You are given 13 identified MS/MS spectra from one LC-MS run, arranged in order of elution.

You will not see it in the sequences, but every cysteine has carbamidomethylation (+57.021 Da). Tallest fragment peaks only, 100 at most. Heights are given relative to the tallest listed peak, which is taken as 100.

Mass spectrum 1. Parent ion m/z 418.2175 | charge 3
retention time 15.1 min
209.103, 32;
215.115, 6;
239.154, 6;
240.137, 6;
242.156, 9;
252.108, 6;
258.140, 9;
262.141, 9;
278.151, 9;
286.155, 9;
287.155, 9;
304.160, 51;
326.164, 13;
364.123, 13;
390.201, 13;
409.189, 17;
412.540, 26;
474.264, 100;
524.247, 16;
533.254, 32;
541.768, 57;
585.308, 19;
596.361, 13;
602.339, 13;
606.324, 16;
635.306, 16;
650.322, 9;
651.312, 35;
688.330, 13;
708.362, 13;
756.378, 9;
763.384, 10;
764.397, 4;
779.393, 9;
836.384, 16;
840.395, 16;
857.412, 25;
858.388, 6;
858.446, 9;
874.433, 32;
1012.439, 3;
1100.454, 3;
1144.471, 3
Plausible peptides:
* AVAHTGNQGIER	probable
Marked peaks:
304.160  y2
474.264  y4
874.433  y8
541.768  y10++
651.312  b7
326.164  b7++
286.155  y2-H2O
857.412  y8-NH3
533.254  y10-NH3++
412.540  precursor-NH3+++
209.103  int(AH)

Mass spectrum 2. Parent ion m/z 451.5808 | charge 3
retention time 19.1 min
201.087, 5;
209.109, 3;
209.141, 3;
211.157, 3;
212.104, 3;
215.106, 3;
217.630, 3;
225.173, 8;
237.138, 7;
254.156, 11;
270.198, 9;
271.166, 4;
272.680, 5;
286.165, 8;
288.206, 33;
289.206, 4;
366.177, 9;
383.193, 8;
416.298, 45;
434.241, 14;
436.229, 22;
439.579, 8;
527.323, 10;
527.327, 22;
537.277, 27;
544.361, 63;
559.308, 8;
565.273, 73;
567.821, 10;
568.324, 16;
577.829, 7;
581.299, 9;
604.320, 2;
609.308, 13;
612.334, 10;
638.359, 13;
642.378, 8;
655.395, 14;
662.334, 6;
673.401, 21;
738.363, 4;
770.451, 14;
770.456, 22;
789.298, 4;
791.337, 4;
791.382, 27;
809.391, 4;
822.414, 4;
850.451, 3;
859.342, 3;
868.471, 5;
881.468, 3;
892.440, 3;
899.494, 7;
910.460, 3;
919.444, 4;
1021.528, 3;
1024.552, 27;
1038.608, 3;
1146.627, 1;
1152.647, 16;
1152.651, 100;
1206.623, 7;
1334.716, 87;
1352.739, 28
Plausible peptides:
* EAPREPEQLRK	confident
Marked peaks:
416.298  y3
544.361  y4
272.680  y4++
673.401  y5
770.451  y6
899.494  y7
1152.647  y9
201.087  b2
1206.623  b10
527.327  y4-NH3
655.395  y5-H2O
567.821  y9-H2O++
436.229  b4-H2O
565.273  b5-H2O

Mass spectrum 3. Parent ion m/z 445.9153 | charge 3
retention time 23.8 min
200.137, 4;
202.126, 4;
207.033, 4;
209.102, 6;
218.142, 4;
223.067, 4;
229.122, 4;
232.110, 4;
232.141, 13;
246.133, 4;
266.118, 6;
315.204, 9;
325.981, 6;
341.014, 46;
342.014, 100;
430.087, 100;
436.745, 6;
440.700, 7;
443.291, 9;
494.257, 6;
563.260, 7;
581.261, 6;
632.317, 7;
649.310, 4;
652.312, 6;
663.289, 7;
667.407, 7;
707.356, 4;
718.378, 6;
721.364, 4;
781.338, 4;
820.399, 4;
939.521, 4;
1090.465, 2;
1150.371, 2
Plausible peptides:
* HAGLDSAQLKPAK	probable
Marked peaks:
315.204  y3
443.291  y4
209.102  b2
266.118  b3
581.261  b6
652.312  b7
200.137  y2-H2O
667.407  y6-NH3
939.521  y9-H2O
563.260  b6-H2O

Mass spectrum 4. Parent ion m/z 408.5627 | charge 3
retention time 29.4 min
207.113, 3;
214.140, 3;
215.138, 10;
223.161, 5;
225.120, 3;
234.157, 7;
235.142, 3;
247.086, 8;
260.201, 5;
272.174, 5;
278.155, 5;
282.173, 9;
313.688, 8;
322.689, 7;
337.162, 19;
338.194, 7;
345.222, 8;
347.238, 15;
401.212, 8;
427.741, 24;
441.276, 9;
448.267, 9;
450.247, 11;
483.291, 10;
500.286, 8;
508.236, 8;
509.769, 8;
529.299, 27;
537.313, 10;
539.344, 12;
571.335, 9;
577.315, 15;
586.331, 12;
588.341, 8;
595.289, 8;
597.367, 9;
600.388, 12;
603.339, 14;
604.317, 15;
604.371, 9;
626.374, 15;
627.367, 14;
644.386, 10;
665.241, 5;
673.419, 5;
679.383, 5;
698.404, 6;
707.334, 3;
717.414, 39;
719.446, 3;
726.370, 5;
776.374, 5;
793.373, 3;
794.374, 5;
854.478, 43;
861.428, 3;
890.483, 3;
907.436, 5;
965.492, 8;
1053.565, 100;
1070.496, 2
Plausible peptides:
* AVAQHLQESLK	probable
Marked peaks:
260.201  y2
717.414  y6
854.478  y7
427.741  y7++
1053.565  y9
586.331  y5-H2O
965.492  y8-NH3
337.162  int(AQH)
450.247  int(AQHL)

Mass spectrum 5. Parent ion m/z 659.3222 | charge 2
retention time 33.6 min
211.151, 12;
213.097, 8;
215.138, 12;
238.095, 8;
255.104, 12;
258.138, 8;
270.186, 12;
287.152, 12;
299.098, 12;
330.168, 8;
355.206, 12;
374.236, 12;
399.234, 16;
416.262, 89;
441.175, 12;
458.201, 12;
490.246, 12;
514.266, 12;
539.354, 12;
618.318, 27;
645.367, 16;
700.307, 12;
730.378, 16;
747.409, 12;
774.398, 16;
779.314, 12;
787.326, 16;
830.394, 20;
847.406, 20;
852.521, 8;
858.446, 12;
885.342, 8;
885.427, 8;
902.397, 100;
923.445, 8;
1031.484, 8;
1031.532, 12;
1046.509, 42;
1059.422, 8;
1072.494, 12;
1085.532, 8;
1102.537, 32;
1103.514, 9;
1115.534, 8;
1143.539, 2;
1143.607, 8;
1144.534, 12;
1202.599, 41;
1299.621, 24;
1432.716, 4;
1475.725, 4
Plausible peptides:
* DRGELESDLGAR	confident
Marked peaks:
416.262  y4
618.318  y6
1046.509  y10
1202.599  y11
458.201  b4
902.397  b8
1072.494  b10
1143.539  b11
399.234  y4-NH3
514.266  y5-NH3
255.104  b2-NH3
441.175  b4-NH3
885.342  b8-NH3
1115.534  a11
330.168  int(LES)

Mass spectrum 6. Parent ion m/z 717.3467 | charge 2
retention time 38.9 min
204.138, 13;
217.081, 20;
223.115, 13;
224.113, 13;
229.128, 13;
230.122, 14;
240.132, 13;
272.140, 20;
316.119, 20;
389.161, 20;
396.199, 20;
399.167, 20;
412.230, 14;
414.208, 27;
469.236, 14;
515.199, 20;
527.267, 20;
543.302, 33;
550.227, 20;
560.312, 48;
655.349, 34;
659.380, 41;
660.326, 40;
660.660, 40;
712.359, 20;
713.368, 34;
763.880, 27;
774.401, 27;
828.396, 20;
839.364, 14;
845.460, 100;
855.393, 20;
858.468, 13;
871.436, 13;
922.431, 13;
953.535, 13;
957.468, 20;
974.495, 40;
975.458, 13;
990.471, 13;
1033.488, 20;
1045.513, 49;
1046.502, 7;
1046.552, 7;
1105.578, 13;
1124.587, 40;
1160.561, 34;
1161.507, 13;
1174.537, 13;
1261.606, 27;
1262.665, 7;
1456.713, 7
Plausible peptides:
* TATDAEADVASLNR	confident
Marked peaks:
560.312  y5
659.380  y6
774.401  y7
845.460  y8
974.495  y9
1045.513  y10
1160.561  y11
1261.606  y12
389.161  b4
272.140  y2-NH3
957.468  y9-NH3

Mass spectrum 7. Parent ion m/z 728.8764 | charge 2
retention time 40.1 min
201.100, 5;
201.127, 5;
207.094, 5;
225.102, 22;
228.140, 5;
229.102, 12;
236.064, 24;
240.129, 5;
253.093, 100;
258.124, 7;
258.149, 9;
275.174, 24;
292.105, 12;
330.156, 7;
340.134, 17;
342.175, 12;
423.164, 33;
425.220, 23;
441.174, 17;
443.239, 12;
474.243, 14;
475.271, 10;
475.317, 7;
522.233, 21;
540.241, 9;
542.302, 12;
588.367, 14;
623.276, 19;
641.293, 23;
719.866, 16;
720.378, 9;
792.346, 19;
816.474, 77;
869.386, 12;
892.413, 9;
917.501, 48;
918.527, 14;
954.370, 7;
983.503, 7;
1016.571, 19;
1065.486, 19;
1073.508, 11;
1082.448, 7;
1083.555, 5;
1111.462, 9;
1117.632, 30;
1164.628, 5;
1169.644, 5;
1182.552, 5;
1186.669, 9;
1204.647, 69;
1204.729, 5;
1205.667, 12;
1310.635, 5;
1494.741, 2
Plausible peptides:
* DHSTVTPMLTVQK	confident
Marked peaks:
275.174  y2
588.367  y5
816.474  y7
917.501  y8
1016.571  y9
1117.632  y10
1204.647  y11
253.093  b2
441.174  b4
540.241  b5
641.293  b6
869.386  b8
1310.635  b12
258.149  y2-NH3
1186.669  y11-H2O
423.164  b4-H2O
522.233  b5-H2O
623.276  b6-H2O
1065.486  b10-H2O
225.102  a2
719.866  precursor-H2O++
229.102  int(PM)
542.302  int(PMLTV)

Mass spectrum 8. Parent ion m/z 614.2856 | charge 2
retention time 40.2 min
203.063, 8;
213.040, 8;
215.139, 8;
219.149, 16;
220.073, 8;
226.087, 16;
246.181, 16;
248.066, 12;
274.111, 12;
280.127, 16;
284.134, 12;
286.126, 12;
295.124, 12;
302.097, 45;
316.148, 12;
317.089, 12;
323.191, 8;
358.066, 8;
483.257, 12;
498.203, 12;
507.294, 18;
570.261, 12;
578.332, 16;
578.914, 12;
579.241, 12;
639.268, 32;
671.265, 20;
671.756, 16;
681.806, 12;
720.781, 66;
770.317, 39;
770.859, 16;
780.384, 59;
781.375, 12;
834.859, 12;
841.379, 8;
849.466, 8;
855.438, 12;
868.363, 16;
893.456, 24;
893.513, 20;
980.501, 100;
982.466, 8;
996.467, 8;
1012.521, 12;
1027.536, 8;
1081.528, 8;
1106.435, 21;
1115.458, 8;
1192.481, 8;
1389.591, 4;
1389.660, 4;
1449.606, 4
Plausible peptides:
* SCSIDSANFVK	confident
Marked peaks:
246.181  y2
507.294  y4
578.332  y5
780.384  y7
893.456  y8
980.501  y9
248.066  b2
317.089  b3-H2O
220.073  a2
316.148  int(SID)

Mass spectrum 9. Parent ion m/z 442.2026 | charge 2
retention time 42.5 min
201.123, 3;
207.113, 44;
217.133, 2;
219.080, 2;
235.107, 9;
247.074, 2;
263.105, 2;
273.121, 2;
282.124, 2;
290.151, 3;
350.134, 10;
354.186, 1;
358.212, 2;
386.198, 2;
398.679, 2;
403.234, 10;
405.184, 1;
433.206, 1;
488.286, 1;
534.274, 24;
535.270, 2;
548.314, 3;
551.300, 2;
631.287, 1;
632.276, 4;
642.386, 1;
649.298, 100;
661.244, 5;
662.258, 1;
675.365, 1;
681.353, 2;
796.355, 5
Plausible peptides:
* SFDMIDR	confident
Marked peaks:
290.151  y2
403.234  y3
534.274  y4
649.298  y5
796.355  y6
398.679  y6++
235.107  b2
350.134  b3
273.121  y2-NH3
386.198  y3-NH3
631.287  y5-H2O
632.276  y5-NH3
207.113  a2
219.080  int(DM-CO)
247.074  int(DM)

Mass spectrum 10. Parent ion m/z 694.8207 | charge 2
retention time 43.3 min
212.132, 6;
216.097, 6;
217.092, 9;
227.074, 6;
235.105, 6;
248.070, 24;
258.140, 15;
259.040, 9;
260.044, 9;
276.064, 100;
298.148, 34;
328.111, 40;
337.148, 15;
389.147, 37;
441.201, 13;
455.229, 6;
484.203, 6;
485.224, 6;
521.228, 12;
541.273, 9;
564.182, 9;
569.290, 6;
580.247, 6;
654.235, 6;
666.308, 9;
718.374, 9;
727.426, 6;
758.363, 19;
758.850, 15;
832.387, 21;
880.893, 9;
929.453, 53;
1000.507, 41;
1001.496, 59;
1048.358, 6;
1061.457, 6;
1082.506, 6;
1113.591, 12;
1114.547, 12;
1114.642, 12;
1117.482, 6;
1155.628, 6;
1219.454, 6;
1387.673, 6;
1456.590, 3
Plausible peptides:
* DCIAPDDIVDQK	probable
Marked peaks:
929.453  y8
276.064  b2
389.147  b3
258.140  y2-NH3
248.070  a2
328.111  int(PDD)

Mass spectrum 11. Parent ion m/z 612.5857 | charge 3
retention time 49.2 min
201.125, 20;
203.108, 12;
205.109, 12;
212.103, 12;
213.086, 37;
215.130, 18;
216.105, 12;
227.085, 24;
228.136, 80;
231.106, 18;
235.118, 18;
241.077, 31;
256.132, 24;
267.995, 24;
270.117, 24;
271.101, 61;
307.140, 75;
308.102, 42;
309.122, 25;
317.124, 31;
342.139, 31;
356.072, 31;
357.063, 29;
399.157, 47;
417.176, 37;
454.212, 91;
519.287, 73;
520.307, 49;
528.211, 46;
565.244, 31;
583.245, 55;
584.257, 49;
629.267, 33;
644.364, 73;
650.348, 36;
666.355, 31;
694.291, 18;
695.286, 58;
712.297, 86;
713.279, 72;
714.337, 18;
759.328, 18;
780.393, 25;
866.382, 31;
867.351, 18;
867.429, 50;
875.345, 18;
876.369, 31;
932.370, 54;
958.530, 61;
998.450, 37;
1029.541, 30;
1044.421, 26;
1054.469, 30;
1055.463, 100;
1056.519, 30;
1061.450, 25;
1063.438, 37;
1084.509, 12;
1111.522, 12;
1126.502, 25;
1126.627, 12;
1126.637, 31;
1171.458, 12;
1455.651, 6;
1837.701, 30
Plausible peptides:
* WETETQEGYEEFCK	confident
Marked peaks:
307.140  y2
454.212  y3
583.245  y4
712.297  y5
875.345  y6
932.370  y7
417.176  b3
565.244  y4-H2O
694.291  y5-H2O
1171.458  y9-H2O
399.157  b3-H2O
528.211  b4-H2O
629.267  b5-H2O

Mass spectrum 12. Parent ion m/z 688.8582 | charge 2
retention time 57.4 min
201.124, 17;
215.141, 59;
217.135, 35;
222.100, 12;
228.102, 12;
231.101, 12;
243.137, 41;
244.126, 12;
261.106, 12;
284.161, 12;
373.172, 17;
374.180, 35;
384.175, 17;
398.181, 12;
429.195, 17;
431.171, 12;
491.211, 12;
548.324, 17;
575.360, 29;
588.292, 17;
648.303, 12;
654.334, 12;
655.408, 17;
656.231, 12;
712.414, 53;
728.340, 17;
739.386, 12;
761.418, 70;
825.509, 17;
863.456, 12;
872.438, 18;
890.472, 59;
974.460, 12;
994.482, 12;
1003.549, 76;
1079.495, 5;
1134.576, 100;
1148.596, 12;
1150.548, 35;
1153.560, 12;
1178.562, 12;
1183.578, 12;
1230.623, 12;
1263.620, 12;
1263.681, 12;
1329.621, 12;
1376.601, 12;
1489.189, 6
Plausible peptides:
* LEMLEGEVSTLR	confident
Marked peaks:
575.360  y5
761.418  y7
890.472  y8
1003.549  y9
1134.576  y10
1263.620  y11
243.137  b2
374.180  b3
872.438  y8-H2O
215.141  a2

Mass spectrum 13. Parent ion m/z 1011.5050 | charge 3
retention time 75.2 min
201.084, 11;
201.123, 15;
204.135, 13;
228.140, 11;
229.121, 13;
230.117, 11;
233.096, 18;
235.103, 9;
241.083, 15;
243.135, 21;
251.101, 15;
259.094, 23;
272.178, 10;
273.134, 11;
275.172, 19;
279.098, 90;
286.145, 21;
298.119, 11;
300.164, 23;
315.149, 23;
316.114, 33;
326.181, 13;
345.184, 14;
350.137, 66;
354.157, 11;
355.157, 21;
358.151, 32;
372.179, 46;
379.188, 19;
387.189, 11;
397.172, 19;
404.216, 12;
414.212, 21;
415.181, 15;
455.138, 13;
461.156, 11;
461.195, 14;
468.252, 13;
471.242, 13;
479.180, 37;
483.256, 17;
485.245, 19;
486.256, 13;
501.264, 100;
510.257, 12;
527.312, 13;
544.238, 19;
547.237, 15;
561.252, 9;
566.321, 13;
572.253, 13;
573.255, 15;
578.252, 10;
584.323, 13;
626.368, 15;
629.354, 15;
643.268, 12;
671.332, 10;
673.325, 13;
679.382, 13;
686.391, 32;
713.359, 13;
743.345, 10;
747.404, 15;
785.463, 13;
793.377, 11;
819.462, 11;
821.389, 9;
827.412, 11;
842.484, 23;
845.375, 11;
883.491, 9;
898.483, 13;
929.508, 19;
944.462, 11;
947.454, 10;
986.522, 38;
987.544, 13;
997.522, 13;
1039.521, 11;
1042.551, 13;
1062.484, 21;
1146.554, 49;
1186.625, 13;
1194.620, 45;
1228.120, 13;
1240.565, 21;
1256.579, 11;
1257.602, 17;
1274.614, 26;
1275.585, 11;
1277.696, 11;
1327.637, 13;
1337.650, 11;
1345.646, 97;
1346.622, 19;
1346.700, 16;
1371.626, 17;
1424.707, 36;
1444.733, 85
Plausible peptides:
* YDAEVEELLVQWIVAQCGSGVGKPEAGK	confident
Marked peaks:
204.135  y2
275.172  y3
404.216  y4
501.264  y5
629.354  y6
686.391  y7
785.463  y8
842.484  y9
929.508  y10
986.522  y11
1146.554  y12
1274.614  y13
1345.646  y14
673.325  y14++
1444.733  y15
1042.551  y20++
1228.120  y23++
279.098  b2
350.137  b3
479.180  b4
578.252  b5
1062.484  b9
387.189  y4-NH3
483.256  y5-H2O
485.245  y11-NH3++
1257.602  y13-NH3
1327.637  y14-H2O
251.101  a2
201.123  int(EV-CO)
229.121  int(EV)
241.083  int(EE-H2O)
243.135  int(EL)
259.094  int(EE)
316.114  int(DAE)
372.179  int(EEL)
414.212  int(VQW)
415.181  int(DAEV)
471.242  int(VEEL)

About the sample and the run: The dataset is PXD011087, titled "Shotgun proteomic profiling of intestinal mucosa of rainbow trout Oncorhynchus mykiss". The biological source of the sample is Oncorhynchus mykiss. Posterior intestinal mucosa scraped, pooled from 3 fish, lysed in urea/thiourea/CHAPS buffer, FASP digestion with trypsin/Lys-C, iRT peptides spiked; microflow C18 LC on TripleTOF 5600+, information-dependent acquisition (Top-40) for library, SWATH for quantification. Experimental condition: material: posterior intestinal mucosa; treatment: Yersinia ruckeri biotype 1 (CSF007-82) bath exposure; time: 3 days post exposure; extract: FASP tryptic digest. Protease for the digest: trypsin. Note that the instrument was TripleTOF 5600.